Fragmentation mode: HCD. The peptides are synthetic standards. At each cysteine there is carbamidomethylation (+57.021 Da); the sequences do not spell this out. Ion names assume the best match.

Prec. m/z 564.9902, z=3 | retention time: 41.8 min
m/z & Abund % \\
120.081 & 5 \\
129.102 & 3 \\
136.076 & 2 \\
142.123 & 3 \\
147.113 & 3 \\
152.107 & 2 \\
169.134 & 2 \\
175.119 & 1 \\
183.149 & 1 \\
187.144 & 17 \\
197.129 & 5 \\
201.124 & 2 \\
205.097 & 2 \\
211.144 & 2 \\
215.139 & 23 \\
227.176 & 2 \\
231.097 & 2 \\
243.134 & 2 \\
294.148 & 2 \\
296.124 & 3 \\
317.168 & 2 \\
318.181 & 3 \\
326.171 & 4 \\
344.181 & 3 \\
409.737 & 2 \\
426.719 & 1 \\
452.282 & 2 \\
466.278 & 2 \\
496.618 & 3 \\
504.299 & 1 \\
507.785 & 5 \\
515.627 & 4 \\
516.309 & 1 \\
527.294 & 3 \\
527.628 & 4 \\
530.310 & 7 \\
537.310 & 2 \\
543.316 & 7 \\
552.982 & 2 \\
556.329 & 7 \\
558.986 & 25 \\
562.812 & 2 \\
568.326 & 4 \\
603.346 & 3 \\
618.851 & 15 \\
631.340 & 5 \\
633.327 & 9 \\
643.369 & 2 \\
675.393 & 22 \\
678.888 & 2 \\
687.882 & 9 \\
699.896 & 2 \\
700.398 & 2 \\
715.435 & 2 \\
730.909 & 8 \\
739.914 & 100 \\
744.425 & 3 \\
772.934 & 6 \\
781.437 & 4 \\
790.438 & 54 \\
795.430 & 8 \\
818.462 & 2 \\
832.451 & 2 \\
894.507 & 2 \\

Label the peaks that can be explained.
y12^2: 739.914
y13^2: 790.438
precursor-H2O^3: 558.986
b2: 215.139
y11^2: 675.393
a2: 187.144
y10^2: 618.851
y12-H2O^2: 730.909
b2-H2O: 197.129
b3-H2O: 326.171
y9^2: 568.326
y13^3 isotope: 527.628
y13^3: 527.294
y5: 603.346
y1-H2O: 129.102
b3: 344.181
y1: 147.113
Y immonium: 136.076
y7: 894.507
int SL: 201.124
int EL: 243.134
int TE: 231.097
y8^2: 504.299
y4: 516.309

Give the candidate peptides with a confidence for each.
LTELTQLYKSLQQK (firm, 99%)